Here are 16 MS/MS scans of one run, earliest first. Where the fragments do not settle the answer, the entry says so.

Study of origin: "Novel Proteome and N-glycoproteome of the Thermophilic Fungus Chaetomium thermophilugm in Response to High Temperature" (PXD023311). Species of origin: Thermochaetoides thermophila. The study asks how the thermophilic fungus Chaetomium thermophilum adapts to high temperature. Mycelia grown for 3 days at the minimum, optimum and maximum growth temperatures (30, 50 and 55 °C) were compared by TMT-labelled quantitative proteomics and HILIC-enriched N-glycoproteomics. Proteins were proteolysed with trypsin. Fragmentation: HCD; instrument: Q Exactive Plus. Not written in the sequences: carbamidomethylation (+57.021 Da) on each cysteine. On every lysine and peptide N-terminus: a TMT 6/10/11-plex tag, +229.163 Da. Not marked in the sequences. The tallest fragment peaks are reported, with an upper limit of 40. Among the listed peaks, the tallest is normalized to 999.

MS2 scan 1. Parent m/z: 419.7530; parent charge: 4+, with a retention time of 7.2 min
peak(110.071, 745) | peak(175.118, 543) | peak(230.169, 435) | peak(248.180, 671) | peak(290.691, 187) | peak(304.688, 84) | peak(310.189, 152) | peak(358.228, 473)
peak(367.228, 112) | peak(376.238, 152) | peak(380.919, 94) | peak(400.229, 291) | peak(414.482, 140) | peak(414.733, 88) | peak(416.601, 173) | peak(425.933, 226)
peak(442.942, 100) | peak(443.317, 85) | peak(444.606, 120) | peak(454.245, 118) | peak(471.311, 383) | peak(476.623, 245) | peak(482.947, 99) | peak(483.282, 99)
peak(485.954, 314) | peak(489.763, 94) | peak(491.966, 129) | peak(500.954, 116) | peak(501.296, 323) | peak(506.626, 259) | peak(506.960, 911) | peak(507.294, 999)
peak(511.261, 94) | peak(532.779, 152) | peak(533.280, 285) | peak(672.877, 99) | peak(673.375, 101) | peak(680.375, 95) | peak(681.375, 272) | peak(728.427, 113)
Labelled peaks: 175.12 [y1]; 230.17 [tag ion]; 501.30 [b7^3+]; 425.93 [b5^3+]; 444.61 [y7^3+]
Likeliest peptide: DKSEKPER
Assignment confidence: 30%
Observed mass: 1674.983 Da

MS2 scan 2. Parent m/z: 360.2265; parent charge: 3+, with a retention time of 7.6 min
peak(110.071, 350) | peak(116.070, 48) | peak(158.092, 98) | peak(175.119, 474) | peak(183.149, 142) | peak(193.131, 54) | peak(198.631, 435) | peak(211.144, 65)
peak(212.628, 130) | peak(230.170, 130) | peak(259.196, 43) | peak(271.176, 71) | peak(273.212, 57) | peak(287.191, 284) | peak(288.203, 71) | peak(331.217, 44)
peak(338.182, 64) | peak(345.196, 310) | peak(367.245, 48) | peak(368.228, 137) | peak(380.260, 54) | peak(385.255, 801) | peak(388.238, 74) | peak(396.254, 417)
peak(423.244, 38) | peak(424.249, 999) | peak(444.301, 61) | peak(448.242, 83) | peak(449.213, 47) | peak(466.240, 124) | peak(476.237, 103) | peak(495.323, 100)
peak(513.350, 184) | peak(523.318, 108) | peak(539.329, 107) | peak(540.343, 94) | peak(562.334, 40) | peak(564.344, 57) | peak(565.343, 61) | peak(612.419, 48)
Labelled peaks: 175.12 [y1]; 287.19 [b1]; 368.23 [y6^2+]; 230.17 [tag ion]; 158.09 [y1-NH3]; 388.24 [y7-NH3^2+]; 288.20 [y2]; 271.18 [y2-NH3]; 444.30 [y3]; 259.20 [a1]
Likeliest peptide: GGPPPRLR
Assignment confidence: 75%
Observed mass: 1077.658 Da

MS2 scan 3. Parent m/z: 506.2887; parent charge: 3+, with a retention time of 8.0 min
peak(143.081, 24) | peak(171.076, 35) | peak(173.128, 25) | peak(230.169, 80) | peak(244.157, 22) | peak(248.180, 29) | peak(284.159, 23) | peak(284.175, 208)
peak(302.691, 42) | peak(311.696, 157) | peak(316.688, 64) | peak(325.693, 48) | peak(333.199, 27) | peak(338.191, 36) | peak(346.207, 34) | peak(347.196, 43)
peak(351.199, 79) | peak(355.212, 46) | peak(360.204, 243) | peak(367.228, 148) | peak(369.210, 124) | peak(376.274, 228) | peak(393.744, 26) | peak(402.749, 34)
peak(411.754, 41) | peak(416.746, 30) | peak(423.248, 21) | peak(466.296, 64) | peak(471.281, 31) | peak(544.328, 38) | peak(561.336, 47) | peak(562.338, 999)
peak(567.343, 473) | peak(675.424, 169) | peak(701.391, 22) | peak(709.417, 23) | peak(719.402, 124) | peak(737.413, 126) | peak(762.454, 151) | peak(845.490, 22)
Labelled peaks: none made
Likeliest peptide: unknown
Observed mass: 1515.844 Da

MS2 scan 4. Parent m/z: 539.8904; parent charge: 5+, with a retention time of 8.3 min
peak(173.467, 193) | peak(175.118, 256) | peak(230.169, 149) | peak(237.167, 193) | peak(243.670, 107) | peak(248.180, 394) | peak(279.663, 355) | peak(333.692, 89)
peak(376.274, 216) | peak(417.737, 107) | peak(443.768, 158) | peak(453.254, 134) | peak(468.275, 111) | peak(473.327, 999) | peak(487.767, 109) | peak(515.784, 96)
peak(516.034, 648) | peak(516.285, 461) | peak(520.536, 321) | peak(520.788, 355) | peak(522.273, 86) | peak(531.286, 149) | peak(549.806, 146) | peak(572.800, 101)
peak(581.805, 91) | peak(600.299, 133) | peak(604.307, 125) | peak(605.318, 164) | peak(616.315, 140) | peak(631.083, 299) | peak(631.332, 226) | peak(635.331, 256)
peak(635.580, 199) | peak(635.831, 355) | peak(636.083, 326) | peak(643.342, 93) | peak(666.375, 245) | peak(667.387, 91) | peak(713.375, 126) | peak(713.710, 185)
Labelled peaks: 279.66 [b3^2+]; 175.12 [y1]; 713.71 [y17^3+ isotope]; 443.77 [y6^2+]; 230.17 [tag ion]; 549.81 [y8^2+]; 600.30 [b9^2+]; 713.38 [y17^3+]
Likeliest peptide: GRDPNTNTNLERPDKPAADR
Assignment confidence: 55%
Observed mass: 2694.416 Da

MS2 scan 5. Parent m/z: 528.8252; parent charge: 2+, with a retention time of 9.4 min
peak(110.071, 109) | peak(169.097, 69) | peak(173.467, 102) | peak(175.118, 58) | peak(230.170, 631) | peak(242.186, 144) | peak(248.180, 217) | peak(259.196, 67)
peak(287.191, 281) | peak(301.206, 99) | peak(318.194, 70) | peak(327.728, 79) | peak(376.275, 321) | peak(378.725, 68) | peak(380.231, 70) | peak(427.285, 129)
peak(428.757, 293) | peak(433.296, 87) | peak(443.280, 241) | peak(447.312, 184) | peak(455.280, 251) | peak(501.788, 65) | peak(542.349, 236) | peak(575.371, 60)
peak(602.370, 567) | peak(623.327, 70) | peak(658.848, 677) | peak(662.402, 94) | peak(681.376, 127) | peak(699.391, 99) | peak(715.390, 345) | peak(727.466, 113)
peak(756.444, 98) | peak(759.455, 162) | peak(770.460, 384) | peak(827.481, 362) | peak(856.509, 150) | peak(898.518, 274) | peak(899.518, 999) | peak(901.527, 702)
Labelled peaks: none made
Likeliest peptide: none found
Observed mass: 1055.636 Da

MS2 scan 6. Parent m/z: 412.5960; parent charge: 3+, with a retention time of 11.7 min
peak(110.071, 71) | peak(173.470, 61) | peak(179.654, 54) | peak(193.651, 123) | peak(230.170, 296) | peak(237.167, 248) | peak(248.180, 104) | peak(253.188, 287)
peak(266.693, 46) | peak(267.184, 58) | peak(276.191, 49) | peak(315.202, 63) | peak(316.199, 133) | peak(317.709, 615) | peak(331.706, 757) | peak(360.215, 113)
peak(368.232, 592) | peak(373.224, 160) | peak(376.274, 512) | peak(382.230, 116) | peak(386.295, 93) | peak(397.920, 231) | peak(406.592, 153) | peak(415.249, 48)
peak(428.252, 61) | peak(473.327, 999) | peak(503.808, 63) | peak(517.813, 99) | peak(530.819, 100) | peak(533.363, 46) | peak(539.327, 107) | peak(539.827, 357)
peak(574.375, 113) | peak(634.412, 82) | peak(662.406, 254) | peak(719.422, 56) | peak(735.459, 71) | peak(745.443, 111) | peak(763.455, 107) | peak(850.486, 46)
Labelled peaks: none made
Likeliest peptide: not identified
Observed mass: 1234.766 Da

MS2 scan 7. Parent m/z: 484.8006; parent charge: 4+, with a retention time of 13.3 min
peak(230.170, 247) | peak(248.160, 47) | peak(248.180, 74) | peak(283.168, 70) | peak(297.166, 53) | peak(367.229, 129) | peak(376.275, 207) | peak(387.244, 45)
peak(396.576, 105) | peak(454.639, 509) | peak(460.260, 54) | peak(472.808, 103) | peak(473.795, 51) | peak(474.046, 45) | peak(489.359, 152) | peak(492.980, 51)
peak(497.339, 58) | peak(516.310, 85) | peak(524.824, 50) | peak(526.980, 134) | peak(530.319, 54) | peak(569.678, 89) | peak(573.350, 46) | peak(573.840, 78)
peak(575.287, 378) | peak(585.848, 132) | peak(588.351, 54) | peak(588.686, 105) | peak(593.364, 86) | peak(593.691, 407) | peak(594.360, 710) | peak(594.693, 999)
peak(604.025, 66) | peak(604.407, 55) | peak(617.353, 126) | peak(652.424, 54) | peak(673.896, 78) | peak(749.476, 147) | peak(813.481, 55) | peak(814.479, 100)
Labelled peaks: 594.36 [b6^2+]; 454.64 [y7^3+]; 575.29 [b3]; 230.17 [tag ion]; 376.28 [y1]; 489.36 [y2]; 749.48 [y4]; 585.85 [b6-NH3^2+]; 396.58 [b6^3+]; 516.31 [b5^2+]; 652.42 [y3]; 460.26 [b2]; 492.98 [y8^3+]
Likeliest peptide: TEDVKRPYIK
Assignment confidence: 95%
Elemental formula: C80[13C]12H153N18[15N]3O23
Precursor mass error: -1.5 ppm
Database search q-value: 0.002
Source protein: 60S ribosomal protein L20 (CTHT_0056900, G0SCE2)
Observed mass: 1935.173 Da

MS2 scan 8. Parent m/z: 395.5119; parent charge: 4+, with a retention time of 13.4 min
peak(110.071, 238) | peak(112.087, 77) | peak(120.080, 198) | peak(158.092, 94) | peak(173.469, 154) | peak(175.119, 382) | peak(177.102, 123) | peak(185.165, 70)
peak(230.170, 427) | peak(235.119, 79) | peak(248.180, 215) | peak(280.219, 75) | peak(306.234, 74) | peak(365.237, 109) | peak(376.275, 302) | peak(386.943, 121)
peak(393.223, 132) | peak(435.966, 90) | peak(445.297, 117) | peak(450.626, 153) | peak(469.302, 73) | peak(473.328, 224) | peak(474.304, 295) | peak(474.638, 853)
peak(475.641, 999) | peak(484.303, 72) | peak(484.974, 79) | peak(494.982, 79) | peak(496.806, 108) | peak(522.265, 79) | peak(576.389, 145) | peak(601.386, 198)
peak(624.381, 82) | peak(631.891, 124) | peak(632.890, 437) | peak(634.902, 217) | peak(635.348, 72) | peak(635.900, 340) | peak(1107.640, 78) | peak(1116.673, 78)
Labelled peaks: 230.17 [tag ion]; 175.12 [y1]; 120.08 [imm F]; 393.22 [y3]; 445.30 [b5^3+]; 496.81 [y6^2+]; 158.09 [y1-NH3]; 522.27 [y4]; 112.09 [imm R-NH3]; 635.35 [y5]
Likeliest peptide: KKLEFAR
Assignment confidence: 99%
Elemental formula: C65[13C]12H130N15[15N]3O16
Precursor mass error: -2.6 ppm
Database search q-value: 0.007
Source protein: Putative pre-mRNA splicing factor (CTHT_0011550, G0S0X2)
Observed mass: 1578.018 Da

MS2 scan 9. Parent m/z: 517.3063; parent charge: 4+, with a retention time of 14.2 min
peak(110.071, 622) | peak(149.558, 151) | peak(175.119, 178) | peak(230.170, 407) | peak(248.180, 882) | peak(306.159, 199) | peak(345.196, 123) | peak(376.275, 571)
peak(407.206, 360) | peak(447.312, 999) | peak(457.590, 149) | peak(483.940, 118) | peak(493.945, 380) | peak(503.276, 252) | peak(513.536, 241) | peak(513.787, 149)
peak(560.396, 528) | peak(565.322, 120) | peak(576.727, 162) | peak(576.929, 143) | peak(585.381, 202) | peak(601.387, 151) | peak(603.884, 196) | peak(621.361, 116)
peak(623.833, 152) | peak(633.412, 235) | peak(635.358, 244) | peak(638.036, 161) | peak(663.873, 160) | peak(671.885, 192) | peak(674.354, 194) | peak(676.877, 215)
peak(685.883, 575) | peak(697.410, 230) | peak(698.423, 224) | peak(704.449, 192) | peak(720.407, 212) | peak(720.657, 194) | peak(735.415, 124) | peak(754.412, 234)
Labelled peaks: none made
Likeliest peptide: unassigned
Observed mass: 2065.196 Da

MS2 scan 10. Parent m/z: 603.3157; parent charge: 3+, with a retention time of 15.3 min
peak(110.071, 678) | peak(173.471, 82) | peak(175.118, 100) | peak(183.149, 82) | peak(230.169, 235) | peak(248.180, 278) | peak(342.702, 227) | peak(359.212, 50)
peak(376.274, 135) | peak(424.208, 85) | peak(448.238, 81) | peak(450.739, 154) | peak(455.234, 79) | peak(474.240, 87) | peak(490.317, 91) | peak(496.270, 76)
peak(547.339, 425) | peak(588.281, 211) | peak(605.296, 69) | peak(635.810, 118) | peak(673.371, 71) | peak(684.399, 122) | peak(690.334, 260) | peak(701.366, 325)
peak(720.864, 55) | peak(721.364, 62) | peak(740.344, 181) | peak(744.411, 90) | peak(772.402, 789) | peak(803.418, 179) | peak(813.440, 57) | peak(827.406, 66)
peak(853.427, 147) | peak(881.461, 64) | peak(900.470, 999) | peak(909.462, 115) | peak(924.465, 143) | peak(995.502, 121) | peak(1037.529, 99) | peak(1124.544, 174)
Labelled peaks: 900.47 [y7]; 110.07 [imm H]; 690.33 [y5]; 230.17 [tag ion]; 803.42 [y6]; 450.74 [y7^2+]; 175.12 [y1]; 1037.53 [y8]; 359.21 [b1]
Likeliest peptide: ENNLAHPLCQNLR
Assignment confidence: 70%
Observed mass: 1806.925 Da

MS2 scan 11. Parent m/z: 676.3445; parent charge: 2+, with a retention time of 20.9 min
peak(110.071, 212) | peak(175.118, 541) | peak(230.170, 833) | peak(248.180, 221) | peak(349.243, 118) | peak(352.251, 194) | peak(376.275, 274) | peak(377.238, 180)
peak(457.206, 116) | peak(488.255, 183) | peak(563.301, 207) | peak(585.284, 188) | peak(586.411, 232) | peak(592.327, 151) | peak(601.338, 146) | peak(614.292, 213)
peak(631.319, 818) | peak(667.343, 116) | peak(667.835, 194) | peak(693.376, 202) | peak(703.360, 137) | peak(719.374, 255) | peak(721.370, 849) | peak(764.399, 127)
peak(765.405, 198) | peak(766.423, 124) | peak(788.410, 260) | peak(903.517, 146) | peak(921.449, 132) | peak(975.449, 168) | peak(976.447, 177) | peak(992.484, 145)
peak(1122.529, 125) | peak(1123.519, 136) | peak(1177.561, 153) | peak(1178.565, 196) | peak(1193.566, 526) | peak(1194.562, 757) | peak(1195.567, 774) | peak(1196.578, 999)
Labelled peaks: 721.37 [b4]; 230.17 [tag ion]; 631.32 [y5]; 175.12 [y1]; 614.29 [y5-NH3]; 693.38 [a4]; 1178.57 [b8 isotope]; 667.84 [precursor-NH3^2+]; 377.24 [b1]; 976.45 [y8 isotope]; 975.45 [y8]; 1177.56 [b8]; 592.33 [b3]; 703.36 [b4-H2O]; 349.24 [a1]; 667.34 [precursor-H2O^2+]; 457.21 [internal PPFD]
Likeliest peptide: FNTEPPFDR
Assignment confidence: 55%
Observed mass: 1350.674 Da

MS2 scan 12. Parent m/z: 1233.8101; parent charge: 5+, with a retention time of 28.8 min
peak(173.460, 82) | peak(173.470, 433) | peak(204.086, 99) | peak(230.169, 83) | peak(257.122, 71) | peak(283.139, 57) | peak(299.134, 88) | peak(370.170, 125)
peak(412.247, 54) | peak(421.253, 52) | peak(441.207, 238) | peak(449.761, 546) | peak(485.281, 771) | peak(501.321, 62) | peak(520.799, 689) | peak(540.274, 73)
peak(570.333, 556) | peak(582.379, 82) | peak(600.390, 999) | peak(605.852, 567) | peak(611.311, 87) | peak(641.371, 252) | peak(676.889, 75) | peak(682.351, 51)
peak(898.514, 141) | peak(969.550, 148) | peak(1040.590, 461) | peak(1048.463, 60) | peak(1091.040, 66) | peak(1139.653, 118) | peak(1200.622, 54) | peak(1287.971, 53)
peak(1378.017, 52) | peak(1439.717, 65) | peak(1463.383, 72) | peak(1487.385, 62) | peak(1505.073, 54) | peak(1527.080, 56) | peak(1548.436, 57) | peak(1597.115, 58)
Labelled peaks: none made
Likeliest peptide: unassigned
Observed mass: 6164.014 Da

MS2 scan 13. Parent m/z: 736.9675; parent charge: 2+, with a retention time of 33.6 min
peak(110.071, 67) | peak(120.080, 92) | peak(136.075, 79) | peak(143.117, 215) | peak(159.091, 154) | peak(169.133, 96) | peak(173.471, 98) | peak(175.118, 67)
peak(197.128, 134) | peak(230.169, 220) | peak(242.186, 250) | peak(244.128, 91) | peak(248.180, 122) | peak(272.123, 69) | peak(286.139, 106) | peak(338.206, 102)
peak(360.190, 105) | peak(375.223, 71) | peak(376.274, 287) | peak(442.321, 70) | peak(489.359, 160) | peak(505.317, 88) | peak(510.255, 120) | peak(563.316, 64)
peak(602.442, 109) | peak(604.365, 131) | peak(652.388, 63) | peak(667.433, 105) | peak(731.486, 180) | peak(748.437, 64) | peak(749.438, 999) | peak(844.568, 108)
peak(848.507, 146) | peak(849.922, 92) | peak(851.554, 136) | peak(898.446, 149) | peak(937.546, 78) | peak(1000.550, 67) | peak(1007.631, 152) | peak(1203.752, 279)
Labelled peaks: none made
Likeliest peptide: no confident match
Observed mass: 1471.920 Da

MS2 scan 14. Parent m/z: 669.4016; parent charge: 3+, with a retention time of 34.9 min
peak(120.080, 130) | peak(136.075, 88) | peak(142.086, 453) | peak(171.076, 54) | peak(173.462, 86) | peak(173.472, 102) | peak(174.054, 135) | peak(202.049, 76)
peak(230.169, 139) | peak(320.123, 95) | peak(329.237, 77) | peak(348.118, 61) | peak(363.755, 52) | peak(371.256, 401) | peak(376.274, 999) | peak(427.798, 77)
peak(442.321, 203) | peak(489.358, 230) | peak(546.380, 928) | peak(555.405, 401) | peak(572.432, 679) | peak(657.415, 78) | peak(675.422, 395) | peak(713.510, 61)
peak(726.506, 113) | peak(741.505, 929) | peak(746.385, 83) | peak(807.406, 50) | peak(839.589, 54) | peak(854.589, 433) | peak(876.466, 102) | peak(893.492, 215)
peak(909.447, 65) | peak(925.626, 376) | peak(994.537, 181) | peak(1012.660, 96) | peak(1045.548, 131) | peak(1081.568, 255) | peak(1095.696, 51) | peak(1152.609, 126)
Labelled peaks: none made
Likeliest peptide: no peptide assigned
Observed mass: 2005.183 Da

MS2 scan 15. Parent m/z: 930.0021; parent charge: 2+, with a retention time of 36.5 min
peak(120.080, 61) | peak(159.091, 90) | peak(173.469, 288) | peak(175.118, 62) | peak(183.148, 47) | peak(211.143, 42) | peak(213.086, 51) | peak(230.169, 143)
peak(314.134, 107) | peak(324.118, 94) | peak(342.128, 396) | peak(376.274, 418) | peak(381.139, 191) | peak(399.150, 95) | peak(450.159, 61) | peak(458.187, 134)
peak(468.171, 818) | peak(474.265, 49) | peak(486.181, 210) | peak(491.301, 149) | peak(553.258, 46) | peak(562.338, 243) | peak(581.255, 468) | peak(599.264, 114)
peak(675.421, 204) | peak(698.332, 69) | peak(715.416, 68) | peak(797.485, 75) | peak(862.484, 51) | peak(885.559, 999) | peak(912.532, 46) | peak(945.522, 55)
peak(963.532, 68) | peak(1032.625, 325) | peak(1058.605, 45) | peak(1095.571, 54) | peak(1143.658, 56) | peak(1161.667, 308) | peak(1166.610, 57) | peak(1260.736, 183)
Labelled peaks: none made
Likeliest peptide: no reliable match
Observed mass: 1857.990 Da

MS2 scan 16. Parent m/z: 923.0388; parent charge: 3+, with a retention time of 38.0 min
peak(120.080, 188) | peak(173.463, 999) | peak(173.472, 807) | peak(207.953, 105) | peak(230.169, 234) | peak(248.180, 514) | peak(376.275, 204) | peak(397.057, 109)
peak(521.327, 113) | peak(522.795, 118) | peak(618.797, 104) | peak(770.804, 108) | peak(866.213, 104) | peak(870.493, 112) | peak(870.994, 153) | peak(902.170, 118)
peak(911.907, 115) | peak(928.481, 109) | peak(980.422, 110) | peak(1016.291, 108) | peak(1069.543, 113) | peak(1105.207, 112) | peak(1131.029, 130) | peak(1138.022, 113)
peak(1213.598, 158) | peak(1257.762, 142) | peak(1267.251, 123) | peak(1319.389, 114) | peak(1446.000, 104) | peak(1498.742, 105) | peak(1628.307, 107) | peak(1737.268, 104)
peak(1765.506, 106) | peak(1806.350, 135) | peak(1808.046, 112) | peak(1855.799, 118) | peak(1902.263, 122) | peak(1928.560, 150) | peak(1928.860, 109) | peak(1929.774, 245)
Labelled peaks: none made
Likeliest peptide: none found
Observed mass: 2766.095 Da